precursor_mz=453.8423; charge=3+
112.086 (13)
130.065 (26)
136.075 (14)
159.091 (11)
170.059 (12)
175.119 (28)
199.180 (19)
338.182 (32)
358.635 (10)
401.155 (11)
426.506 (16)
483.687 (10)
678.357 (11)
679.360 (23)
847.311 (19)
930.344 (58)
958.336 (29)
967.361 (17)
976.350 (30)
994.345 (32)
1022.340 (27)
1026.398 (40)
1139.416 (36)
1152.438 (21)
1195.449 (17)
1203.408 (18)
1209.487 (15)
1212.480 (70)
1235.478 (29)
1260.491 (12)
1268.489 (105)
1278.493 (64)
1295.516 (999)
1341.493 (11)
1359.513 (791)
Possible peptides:
1. M(ox)WYFGPGEYR, carrying a calcium ion in place of two protons (+37.947 Da) at an undetermined site [very low, 35%]
2. MW(ox)YFGPGEYR with a calcium ion in place of two protons (+37.947 Da) (unlocalised) [very low, 5%]
Labelled peaks, taking the likeliest candidate: 1359.513 precursor, 1212.480 y9, 1026.398 y8, 338.182 y2, 994.345 a8, 958.336 b8-CH4SO, 175.119 y1, 1022.340 b8, 1195.449 y9-NH3, 136.075 immonium Y, 112.086 immonium R-NH3, 159.091 immonium W, 358.635 y6(2+)

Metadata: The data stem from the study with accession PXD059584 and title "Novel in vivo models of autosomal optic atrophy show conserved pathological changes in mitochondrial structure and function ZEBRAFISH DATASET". Derived from Danio rerio. Sample details: material: larval heads. Protease for the digest: trypsin. The instrument was Q Exactive. Peaks come from MaxQuant's processed lists, in which most multiply charged fragments are given as 1+.